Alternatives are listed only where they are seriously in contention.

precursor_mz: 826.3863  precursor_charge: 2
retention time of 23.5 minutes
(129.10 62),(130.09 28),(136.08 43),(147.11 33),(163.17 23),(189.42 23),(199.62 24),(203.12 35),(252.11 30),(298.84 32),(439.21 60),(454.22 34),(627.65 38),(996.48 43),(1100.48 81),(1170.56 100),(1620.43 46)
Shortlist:
1) MVNHSSSLDEIYEK	90%
Elemental formula: C70H110N18O26S
Error: +1.3 ppm
Intensity explained: 70%
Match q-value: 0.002
Taxon: Anaerostipes caccae
Stretches of unproven order: M1-H4, S7-E10, Y12-E13
Identified fragments: [(147.11, "y1"), (439.21, "y3"), (996.48, "y8"), (1170.56, "y10"), (1100.48, "b10"), (129.10, "y1-H2O"), (130.09, "y1-NH3"), (203.12, "a2"), (252.11, "int(NH)"), (136.08, "Imm-Y")]

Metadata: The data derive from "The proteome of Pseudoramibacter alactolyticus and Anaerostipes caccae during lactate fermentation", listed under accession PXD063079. Organisms in this study: Anaerostipes caccae and Pseudoramibacter alactolyticus. Conditions of this sample: material: cells; time: mid-exponential phase. The peptides result from digestion with trypsin. The mass spectrometer used was Q Exactive, with HCD as the fragmentation method.